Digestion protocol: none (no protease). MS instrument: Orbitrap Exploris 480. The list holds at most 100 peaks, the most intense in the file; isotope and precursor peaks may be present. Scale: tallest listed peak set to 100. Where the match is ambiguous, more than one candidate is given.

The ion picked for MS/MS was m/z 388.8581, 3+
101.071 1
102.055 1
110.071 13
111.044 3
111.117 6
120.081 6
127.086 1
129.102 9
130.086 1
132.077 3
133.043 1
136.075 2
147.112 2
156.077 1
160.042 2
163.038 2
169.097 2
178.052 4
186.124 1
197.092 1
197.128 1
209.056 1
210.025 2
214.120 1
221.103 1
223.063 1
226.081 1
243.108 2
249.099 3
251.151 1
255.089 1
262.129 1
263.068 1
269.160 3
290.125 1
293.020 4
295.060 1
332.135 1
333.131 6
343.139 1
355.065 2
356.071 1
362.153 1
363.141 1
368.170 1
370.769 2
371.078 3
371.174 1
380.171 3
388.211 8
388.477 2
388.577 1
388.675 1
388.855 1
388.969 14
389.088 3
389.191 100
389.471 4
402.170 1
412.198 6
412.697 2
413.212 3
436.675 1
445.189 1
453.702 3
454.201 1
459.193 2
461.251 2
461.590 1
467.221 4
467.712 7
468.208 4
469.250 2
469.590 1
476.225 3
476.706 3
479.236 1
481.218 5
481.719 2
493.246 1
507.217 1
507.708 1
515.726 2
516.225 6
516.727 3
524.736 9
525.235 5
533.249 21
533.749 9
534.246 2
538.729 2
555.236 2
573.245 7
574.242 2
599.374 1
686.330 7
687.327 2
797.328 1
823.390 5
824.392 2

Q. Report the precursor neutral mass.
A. 1163.552 Da, which is the difference m/z − 1.00728 multiplied by 3.

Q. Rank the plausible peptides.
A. VNQHLC[Carbamidomethyl]GSHL (confident, 99%)

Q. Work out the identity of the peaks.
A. y9++ = 533.249, H immonium = 110.071, y9-NH3++ = 524.736, y9++ 13C = 533.749, y6+ = 686.330, y8-NH3++ = 467.712, y5+ = 573.245, y7++ = 412.198, y7+ = 823.390, y9-NH3++ 13C = 525.235, y8-H2O++ = 467.221, y2+ = 269.160, y4+ = 413.212, y8++ = 476.225, int(NQH) = 380.171, y7+ 13C = 824.392, y5-H2O+ = 555.236, y7++ 13C = 412.697, y6+ 13C = 687.327, int(NQ) = 243.108, y9++ 13C2 = 534.246, y5+ 13C = 574.242, precursor+++ = 388.855, b2-NH3+ = 197.092, b2+ = 214.120, Q immonium = 101.071, C(cam) immonium = 133.043, y2-H2O+ = 251.151, a2+ = 186.124, b4+ = 479.236, b6-NH3++ = 368.170

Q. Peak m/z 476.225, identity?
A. m/z 476.225 corresponds to y8++, i.e. the last 8 residues (QHLCGSHL), charge 2+.

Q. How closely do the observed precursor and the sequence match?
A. A theoretical m/z of 388.8575 puts the error at +1.6 ppm.

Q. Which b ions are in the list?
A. b2 and b4.